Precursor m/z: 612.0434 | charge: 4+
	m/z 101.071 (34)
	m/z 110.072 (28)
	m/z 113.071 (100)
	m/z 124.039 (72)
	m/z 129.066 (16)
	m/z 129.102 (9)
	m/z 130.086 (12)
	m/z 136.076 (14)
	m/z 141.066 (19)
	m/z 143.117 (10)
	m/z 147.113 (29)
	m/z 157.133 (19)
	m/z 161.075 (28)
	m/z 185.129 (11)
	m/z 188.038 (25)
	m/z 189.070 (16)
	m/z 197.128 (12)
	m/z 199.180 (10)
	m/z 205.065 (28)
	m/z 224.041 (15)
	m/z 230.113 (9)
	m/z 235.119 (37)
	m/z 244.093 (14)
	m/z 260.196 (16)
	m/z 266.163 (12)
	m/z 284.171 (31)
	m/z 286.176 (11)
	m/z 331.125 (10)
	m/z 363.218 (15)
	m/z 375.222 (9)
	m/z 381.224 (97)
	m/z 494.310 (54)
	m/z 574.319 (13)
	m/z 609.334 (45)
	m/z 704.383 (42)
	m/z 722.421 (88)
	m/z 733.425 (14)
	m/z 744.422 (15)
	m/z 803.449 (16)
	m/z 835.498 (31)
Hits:
- GM[+15.9949]MTTVHSYTNDQQILDLPHK	0.75
- GMM[+15.9949]TTVHSYTNDQQILDLPHK	0.15
Localization is not certain.
Species: Bacillus subtilis
Measured neutral mass: 2444.144 Da
Fragment matches (top candidate):
	m/z 101.071 (34) [imm(Q)]
	m/z 110.072 (28) [imm(H)]
	m/z 113.071 (100) [none]
	m/z 124.039 (72) [none]
	m/z 129.066 (16) [none]
	m/z 129.102 (9) [y1-H2O]
	m/z 130.086 (12) [y1-NH3]
	m/z 136.076 (14) [imm(Y)]
	m/z 141.066 (19) [b2-CH4SO]
	m/z 143.117 (10) [none]
	m/z 147.113 (29) [y1]
	m/z 157.133 (19) [none]
	m/z 161.075 (28) [none]
	m/z 185.129 (11) [none]
	m/z 188.038 (25) [none]
	m/z 189.070 (16) [none]
	m/z 197.128 (12) [none]
	m/z 199.180 (10) [none]
	m/z 205.065 (28) [b2]
	m/z 224.041 (15) [none]
	m/z 230.113 (9) [none]
	m/z 235.119 (37) [PH internal]
	m/z 244.093 (14) [DQ internal]
	m/z 260.196 (16) [none]
	m/z 266.163 (12) [y2-H2O]
	m/z 284.171 (31) [y2]
	m/z 286.176 (11) [none]
	m/z 331.125 (10) [TND internal]
	m/z 363.218 (15) [none]
	m/z 375.222 (9) [none]
	m/z 381.224 (97) [y3]
	m/z 494.310 (54) [y4]
	m/z 574.319 (13) [none]
	m/z 609.334 (45) [y5]
	m/z 704.383 (42) [none]
	m/z 722.421 (88) [y6]
	m/z 733.425 (14) [none]
	m/z 744.422 (15) [none]
	m/z 803.449 (16) [none]
	m/z 835.498 (31) [y7]

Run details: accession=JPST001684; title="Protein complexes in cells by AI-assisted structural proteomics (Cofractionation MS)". Material from Bacillus subtilis subsp. subtilis str. 168 was analysed. Experimental condition: strain: 168. The proteins had been digested by trypsin. Spectra from Q Exactive.